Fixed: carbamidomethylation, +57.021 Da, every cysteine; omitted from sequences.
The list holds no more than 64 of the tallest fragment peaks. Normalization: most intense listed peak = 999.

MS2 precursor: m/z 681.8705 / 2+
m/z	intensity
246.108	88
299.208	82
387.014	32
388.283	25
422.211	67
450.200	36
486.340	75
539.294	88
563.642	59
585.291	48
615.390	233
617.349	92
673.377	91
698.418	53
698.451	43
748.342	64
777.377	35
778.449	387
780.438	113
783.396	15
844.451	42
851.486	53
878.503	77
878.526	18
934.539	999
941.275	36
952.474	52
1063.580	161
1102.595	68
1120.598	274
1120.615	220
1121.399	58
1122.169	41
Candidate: ELGEGVYEVVLR
Assignment confidence: 99%
Molecular formula: C61H99N15O20; Mass error: +5.4 ppm; Explained intensity: 61%; Bonds covered: 7 of 11; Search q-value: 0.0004; Observed mass: 1361.726 Da
Fragment ions:
486.340,y4
615.390,y5 +E
778.449,y6 +Y
934.539,y8 +GV
1063.580,y9 +E
1120.598,y10 +G
617.349,y11^2+ +L
585.291,b6
1102.595,y10-18

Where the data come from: Conditions of this sample: organism: Vibrio parahaemolyticus; strain: RIMD2210633. Protein cleavage by trypsin.